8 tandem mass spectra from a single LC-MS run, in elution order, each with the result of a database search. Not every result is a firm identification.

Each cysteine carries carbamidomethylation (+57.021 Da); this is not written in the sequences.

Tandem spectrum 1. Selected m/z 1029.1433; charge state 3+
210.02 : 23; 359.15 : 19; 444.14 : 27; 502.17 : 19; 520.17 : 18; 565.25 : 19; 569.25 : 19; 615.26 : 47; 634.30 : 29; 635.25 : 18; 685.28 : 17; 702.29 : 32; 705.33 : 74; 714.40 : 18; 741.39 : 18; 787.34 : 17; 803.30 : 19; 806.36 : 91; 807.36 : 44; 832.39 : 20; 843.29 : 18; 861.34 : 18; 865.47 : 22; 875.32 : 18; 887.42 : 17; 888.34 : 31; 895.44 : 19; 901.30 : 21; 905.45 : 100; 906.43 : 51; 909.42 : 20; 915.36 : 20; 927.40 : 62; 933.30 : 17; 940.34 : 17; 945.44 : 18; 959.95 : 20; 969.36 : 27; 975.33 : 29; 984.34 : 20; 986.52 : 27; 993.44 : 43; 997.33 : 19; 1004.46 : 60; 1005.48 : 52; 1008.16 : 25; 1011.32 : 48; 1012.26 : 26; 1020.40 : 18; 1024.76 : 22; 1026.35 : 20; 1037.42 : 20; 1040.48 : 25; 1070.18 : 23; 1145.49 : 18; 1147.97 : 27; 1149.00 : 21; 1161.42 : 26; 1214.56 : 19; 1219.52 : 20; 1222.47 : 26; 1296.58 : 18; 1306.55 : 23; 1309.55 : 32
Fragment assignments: 905.45 = y9 | 806.36 = y8 | 705.33 = y7 | 927.40 = y18²⁺ or b10-H2O | 1004.46 = y10 | 906.43 = y9 isotope | 615.26 = b6 | 807.36 = y8 isotope | 1309.55 = y13 | 702.29 = b7 | 888.34 = b18²⁺ | 634.30 = y6 | 975.33 = b20²⁺ | 1222.47 = y12 | 1040.48 = b11-H2O | 1214.56 = b13-H2O | 502.17 = b5 | 945.44 = b10 | 520.17 = y5 | 1145.49 = b12 | 741.39 = b8-H2O | 887.42 = y9-H2O
Shortlist:
#1 GSDELLSGSVLSSPNSNMSSMVVTANGNDSK selected as M+1 (confidence 85%)
Formula: C123H206N36O52S2
Protein match: Polypyrimidine tract-binding protein 2 (PTBP2, Q9UKA9)

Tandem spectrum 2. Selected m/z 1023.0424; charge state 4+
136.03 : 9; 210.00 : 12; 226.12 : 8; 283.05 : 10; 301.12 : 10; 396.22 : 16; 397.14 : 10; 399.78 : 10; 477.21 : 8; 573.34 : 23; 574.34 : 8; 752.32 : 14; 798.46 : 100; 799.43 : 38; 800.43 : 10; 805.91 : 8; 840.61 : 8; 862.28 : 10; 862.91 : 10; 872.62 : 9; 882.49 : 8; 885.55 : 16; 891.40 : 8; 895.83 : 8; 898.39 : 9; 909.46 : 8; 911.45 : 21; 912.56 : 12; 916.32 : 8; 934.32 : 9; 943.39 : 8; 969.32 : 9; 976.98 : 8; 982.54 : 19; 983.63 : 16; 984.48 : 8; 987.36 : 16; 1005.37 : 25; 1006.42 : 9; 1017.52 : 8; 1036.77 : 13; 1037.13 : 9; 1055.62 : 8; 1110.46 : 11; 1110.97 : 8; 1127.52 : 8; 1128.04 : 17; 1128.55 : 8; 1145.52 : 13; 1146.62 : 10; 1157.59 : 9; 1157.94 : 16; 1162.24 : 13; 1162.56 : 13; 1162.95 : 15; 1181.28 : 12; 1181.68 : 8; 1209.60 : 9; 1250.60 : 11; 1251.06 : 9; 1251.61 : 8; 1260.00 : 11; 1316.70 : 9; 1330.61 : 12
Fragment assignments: 798.46 = y7 | 799.43 = y7 isotope | 573.34 = y5 | 911.45 = y8 | 982.54 = y9 | 1128.04 = b22²⁺ | 396.22 = b4-H2O | 752.32 = b22³⁺ | 1036.77 = b29³⁺ | 1145.52 = y10 | 1330.61 = y12 | 912.56 = y8 isotope | 1250.60 = b24-H2O²⁺ | 1110.46 = y21²⁺ | 1260.00 = b24²⁺ | 399.78 = y7²⁺ | 301.12 = b3 | 1146.62 = y10 isotope | 283.05 = b3-H2O | 862.28 = b16²⁺ | 136.03 = imm(Y) | 1209.60 = b23²⁺ | 909.46 = b8-H2O | 1055.62 = b9 | 574.34 = y5 isotope
Shortlist:
#1 (+43.01)-GVTIPYRPKPSSSPVIFAGGQAYTIQGQYAIPQPDLTK (confidence 30%)

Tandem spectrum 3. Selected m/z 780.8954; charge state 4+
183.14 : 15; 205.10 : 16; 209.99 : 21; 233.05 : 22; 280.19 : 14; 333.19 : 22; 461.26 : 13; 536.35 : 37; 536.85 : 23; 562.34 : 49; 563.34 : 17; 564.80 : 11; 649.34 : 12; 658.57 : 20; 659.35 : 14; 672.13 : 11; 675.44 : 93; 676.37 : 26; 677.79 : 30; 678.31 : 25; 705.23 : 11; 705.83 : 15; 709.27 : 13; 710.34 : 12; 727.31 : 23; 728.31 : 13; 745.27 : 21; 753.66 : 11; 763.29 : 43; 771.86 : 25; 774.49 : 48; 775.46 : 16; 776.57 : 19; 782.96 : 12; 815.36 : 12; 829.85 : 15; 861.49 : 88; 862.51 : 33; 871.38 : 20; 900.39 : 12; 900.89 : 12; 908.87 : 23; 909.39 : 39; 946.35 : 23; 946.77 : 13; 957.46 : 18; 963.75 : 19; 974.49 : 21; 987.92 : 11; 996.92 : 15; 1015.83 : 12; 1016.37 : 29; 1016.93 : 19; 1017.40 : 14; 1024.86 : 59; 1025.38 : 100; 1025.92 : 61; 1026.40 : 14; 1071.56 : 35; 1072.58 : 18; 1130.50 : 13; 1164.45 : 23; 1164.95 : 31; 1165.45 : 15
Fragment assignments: 1025.38 = b17²⁺ | 675.44 = y6 | 861.49 = y8 | 562.34 = y5 | 774.49 = y7 | 536.35 = y10²⁺ | 1071.56 = y10 | 862.51 = y8 isotope | 676.37 = y6 isotope | 233.05 = b2 | 333.19 = y3 | 974.49 = y9 | 1072.58 = y10 isotope | 957.46 = b8 | 563.34 = y5 isotope | 205.10 = a2 | 775.46 = y7 isotope | 996.92 = b16²⁺ or y26³⁺ | 461.26 = y4 | 1130.50 = b19²⁺ | 815.36 = b13²⁺ | 564.80 = y11²⁺
Shortlist:
#1 MTPEELQKREEEEFNTGPLSVLTQSVK selected as M+1 (confidence 80%)
#2 MTPEELQKREEEEFN(+0.98)TGPLSVLTQSVK (confidence 15%)
The 1 Da shift has two readings: isotope or deamidation.
Protein match: Small nuclear ribonucleoprotein Sm D2 (SNRPD2, P62316)

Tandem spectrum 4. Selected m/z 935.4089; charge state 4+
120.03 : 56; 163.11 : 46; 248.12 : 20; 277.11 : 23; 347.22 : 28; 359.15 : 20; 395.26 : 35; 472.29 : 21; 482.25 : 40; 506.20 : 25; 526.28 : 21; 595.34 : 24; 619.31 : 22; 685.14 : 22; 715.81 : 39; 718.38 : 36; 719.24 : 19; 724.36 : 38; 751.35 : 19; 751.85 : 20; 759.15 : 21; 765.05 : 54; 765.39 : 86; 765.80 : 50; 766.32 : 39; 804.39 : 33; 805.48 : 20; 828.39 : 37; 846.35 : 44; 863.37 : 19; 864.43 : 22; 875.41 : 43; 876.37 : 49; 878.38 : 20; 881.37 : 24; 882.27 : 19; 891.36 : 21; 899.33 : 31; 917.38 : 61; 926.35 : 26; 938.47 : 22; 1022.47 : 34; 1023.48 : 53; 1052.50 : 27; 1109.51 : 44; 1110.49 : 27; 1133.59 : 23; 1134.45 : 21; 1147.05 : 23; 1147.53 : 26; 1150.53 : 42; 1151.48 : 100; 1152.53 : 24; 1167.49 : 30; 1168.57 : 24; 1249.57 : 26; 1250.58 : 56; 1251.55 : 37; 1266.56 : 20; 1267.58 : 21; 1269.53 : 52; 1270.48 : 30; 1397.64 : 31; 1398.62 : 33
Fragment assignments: 765.39 = b13²⁺ | 120.03 = imm(F) | 1269.53 = y11 | 1109.51 = y10 | 482.25 = y4 | 715.81 = b12²⁺ | 724.36 = y6 | 395.26 = y3 | 1398.62 = y12 | 1270.48 = y11 isotope | 1052.50 = y9 | 1110.49 = y10 isotope | 595.34 = y5 | 277.11 = b2 | 938.47 = y8 | 248.12 = y2
Shortlist:
#1 FENYGDKFAENDVIGCFADFECGNDVELSFTK selected as M+1 (confidence 90%)
Formula: C165H233N39O57S2
Protein match: Heterogeneous nuclear ribonucleoprotein U-like protein 1 (HNRNPUL1, Q9BUJ2)

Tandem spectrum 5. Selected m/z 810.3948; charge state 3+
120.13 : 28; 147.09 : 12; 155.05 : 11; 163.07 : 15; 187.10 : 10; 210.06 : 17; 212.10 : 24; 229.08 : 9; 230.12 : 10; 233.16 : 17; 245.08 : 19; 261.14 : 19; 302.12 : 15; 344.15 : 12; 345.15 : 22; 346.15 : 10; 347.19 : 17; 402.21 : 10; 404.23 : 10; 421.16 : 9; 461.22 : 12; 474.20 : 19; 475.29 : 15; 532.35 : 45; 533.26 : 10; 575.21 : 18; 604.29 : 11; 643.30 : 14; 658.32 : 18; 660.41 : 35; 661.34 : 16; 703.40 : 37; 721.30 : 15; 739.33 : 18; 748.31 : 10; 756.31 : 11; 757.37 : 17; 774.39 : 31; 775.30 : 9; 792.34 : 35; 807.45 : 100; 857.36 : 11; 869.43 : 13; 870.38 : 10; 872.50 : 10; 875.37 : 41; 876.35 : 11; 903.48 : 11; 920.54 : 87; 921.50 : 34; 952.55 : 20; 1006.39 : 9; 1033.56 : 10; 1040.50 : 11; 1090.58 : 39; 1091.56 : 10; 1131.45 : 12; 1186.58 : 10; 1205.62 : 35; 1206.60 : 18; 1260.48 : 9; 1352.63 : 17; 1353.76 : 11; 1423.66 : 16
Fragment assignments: 807.45 = y7 | 920.54 = y8 | 532.35 = y5 | 875.37 = b8 | 1090.58 = y10 | 703.40 = y13-H2O²⁺ | 1205.62 = y11 | 660.41 = y6 | 921.50 = y8 isotope | 120.13 = imm(F) | 212.10 = b2-H2O | 345.15 = b3 | 474.20 = b4 | 575.21 = b5 | 1206.60 = y11 isotope | 658.32 = b6-H2O | 347.19 = y3 | 1352.63 = y12 | 661.34 = y6 isotope | 1423.66 = y13 | 475.29 = y4 | 643.30 = y6-NH3 | 147.09 = y1 | 1353.76 = y12 isotope | 903.48 = y8-NH3 | 857.36 = b8-H2O | 876.35 = b8 isotope | 533.26 = y5 isotope | 1091.56 = y10 isotope | 1033.56 = y9 | 230.12 = b2 | 404.23 = y7²⁺ | 1006.39 = b9
Shortlist:
#1 (+43.01)-SVDETTQAMAFDGIIFQGQSLK (confidence 85%)
Formula: C105H165N27O37S
Precursor error: +1.9 ppm
Protein match: Splicing factor U2AF 65 kDa subunit (U2AF2, P26368)

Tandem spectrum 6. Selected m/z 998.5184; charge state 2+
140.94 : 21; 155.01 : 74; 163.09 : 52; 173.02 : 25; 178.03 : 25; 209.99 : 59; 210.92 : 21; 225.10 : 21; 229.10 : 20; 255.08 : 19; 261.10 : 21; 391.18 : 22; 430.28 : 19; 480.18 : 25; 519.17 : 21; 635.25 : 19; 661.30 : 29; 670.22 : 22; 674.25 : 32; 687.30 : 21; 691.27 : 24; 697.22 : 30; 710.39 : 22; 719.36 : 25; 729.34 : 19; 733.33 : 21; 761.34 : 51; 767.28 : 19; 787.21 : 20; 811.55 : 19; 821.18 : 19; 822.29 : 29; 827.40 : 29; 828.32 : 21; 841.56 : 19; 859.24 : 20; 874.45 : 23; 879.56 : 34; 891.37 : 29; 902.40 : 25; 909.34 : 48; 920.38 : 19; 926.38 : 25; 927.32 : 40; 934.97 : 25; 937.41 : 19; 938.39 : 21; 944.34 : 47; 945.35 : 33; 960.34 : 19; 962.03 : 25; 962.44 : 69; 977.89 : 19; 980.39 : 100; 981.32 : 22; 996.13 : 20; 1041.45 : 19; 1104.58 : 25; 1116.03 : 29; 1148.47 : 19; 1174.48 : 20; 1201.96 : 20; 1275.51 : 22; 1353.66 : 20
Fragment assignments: 761.34 = y7 | 822.29 = b7 | 1104.58 = b11-H2O | 480.18 = y4 | 691.27 = b6-H2O | 874.45 = y8 | 391.18 = b3 | 1174.48 = y12
Shortlist:
#1 (+43.01)-YAICSALAASALPALVM(+15.99)SK (confidence 35%)

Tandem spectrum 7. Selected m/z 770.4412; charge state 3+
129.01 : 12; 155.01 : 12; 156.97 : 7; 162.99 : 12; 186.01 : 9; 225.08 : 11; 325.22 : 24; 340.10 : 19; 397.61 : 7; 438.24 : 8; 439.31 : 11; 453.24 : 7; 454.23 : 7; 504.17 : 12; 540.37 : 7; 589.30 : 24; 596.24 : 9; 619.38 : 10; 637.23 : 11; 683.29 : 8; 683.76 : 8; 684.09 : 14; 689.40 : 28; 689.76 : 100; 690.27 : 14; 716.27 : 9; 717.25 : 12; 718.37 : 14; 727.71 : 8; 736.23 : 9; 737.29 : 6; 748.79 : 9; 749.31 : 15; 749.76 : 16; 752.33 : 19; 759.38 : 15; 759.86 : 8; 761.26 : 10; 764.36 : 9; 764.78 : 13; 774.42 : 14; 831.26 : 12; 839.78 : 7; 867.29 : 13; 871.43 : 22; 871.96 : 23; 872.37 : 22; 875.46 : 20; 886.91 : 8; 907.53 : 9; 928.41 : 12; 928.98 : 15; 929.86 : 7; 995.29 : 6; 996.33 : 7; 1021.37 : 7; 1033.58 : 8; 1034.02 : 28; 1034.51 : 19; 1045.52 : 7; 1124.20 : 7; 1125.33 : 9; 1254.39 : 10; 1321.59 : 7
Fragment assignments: 689.76 = y19³⁺ | 1034.02 = y19²⁺ | 589.30 = y5 | 871.96 = y16²⁺ | 872.37 = b8-H2O | 875.46 = y8 | 928.98 = y17²⁺ | 759.38 = y14²⁺ or b14-H2O²⁺ | 774.42 = y7 | 718.37 = b13²⁺ | 764.78 = precursor-H2O³⁺ | 129.01 = y1-H2O | 717.25 = y6 | 637.23 = y12²⁺ or a6 | 619.38 = y17³⁺ | 438.24 = y8²⁺ | 540.37 = a5 | 1321.59 = b12 | 1045.52 = y10
Shortlist:
#1 (+43.01)-SLPLNPKPFLNGLTGKPVM(+15.99)VK (confidence 85%)
Formula: C106H177N27O28S
Precursor error: +1.8 ppm
Protein match: Small nuclear ribonucleoprotein F (SNRPF, P62306)

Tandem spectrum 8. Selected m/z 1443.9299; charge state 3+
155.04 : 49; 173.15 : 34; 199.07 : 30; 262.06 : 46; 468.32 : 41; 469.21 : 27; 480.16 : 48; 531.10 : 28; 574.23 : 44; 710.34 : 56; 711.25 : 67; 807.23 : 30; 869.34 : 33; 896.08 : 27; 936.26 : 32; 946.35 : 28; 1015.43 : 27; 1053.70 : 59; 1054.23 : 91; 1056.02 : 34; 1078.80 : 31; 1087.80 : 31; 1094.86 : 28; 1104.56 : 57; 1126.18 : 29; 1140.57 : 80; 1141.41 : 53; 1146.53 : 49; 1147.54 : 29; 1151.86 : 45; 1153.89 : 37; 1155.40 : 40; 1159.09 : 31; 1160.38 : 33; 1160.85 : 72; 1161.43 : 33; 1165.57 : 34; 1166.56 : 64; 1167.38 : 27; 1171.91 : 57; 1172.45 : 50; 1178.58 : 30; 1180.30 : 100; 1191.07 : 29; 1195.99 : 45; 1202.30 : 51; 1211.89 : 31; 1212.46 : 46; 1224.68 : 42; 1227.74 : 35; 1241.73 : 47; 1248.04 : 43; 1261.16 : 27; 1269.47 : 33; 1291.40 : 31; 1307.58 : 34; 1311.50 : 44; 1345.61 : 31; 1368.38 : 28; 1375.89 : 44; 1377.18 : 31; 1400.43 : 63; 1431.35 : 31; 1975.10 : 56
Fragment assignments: 1140.57 = y10 | 1160.85 = b19²⁺ | 1400.43 = b23²⁺ | 1053.70 = y9 | 1975.10 = b33²⁺ | 710.34 = y6 | 1141.41 = y10 isotope | 262.06 = b2 | 468.32 = y4 | 1155.40 = b9-H2O | 1269.47 = y11 | 1291.40 = b21²⁺ | 1094.86 = b18-H2O²⁺
Shortlist:
#1 TCNCETEDYGEKFDENDVITCFANFESDEVELSYAK selected as M+1 (confidence 70%)
#2 TCN(+0.98)CETEDYGEKFDENDVITCFANFESDEVELSYAK (confidence 10%)
#3 TCNCETEDYGEKFDENDVITCFAN(+0.98)FESDEVELSYAK (confidence 5%)
Protein match: Heterogeneous nuclear ribonucleoprotein U (HNRNPU, Q00839)

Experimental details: Sample organism: Homo sapiens. The digestion used trypsin. Spectra were acquired by HCD fragmentation; the instrument was Orbitrap Fusion Lumos. Low-resolution MS/MS; allow 0.5 m/z on fragment masses.